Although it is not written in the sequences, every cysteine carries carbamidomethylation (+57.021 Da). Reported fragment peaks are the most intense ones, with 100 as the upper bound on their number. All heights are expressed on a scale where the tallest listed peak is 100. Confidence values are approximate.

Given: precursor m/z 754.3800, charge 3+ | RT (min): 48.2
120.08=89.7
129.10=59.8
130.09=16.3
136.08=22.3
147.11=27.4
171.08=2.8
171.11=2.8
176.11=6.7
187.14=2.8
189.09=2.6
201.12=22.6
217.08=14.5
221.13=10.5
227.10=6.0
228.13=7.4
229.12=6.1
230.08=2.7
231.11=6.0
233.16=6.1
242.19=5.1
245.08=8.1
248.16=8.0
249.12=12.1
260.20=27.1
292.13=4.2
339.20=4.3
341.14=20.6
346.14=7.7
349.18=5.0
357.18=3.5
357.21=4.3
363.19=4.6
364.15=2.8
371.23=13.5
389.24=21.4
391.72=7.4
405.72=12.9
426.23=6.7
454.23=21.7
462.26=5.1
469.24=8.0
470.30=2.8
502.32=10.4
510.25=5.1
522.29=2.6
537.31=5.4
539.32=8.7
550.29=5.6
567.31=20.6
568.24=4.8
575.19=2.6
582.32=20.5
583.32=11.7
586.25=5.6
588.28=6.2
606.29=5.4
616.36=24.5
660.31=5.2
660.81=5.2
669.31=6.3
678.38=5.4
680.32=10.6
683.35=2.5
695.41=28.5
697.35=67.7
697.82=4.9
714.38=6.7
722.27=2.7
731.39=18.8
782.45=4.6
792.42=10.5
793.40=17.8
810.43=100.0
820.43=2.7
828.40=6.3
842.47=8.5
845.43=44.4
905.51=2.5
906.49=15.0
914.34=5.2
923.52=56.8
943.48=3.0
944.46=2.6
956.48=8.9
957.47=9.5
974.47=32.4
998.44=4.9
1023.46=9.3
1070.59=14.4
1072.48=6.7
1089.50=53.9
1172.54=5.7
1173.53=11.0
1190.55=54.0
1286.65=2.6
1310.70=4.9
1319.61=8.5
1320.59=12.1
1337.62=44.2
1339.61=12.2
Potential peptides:
* DLKPENLLFTDENDNLEIK via the M+1 peak, 0.90
Mods: none | Calculated mass: 2259.1271 Da | Bonds covered: 15 of 18 | Source protein: Ribosomal protein S6 kinase alpha-5 (RPS6KA5, O75582) | Organism: Homo sapiens | Measured neutral mass: 2260.118 Da (M+1 peak)
Labelled peaks: {"120.08": "imm(F)", "129.10": "y1-H2O", "130.09": "y1-NH3", "147.11": "y1", "189.09": "int TD-CO", "201.12": "a2", "217.08": "int TD", "221.13": "int FT-CO", "227.10": "int PE", "228.13": "int NL", "229.12": "b2", "230.08": "int ND", "231.11": "int FT-H2O", "242.19": "y2-H2O", "245.08": "int DE", "249.12": "int FT", "260.20": "y2", "339.20": "b3-H2O", "341.14": "int PEN", "349.18": "b6(2+)", "357.18": "int ENL", "357.21": "b3", "364.15": "int FTD", "371.23": "y3-H2O", "389.24": "y3", "405.72": "b7(2+)", "454.23": "int PENL", "462.26": "b8(2+)", "469.24": "int KPEN", "502.32": "y4", "567.31": "int PENLL", "616.36": "y5", "660.31": "y11-H2O(2+)", "660.81": "y11-NH3(2+)", "669.31": "y11(2+)", "680.32": "b6-NH3", "697.35": "b6", "714.38": "int PENLLF", "731.39": "y6", "792.42": "b7-H2O", "793.40": "b7-NH3", "810.43": "b7", "828.40": "y7-NH3", "845.43": "y7", "905.51": "b8-H2O", "906.49": "b8-NH3", "923.52": "b8", "974.47": "y8", "1070.59": "b9", "1072.48": "y9-NH3", "1089.50": "y9", "1172.54": "y10-H2O", "1173.53": "y10-NH3", "1190.55": "y10", "1286.65": "b11", "1319.61": "y11-H2O", "1320.59": "y11-NH3", "1337.62": "y11"}

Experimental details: Sample: Homo sapiens. Cleaved with trypsin. Peptides were fragmented with HCD.